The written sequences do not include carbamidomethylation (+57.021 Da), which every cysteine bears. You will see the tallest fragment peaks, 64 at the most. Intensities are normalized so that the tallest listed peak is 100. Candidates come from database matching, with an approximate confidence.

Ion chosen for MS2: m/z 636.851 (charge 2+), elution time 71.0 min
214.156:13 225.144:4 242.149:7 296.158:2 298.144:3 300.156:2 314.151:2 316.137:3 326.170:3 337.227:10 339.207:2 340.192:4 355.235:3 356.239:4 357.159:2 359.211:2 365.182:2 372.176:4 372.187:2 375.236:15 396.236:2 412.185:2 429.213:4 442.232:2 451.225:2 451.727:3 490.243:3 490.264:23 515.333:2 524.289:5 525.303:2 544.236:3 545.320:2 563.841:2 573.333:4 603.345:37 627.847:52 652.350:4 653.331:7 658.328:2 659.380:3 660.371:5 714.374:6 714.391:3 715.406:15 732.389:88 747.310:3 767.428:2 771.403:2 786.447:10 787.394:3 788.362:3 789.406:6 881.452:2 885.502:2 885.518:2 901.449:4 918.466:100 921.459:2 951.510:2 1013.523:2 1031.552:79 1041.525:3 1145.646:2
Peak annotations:
918.466: y7
732.389: y6
1031.552: y8
627.847: precursor-H2O++
603.345: y5
490.264: y4
375.236: y3
214.156: a2
337.227: b3-H2O
242.149: b2
653.331: b5-NH3
714.374: y6-H2O
524.289: b4-NH3
652.350: b5-H2O
429.213: internal-LWE
901.449: y7-NH3
355.235: b3
544.236: internal-WEID
881.452: b7-NH3
451.225: y7-NH3++
ID: QILWEIDSLR - 0.45 / QIIWELDSLR - 0.45 / QIIWEIDSLR - 0.10
I/L variants: identical fragment masses.

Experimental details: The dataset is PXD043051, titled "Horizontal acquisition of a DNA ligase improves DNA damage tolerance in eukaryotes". Biological source: Adineta vaga. Sample conditions: material: whole animal soluble protein extract. The protease here was trypsin. Mass spectrometer used: timsTOF Pro.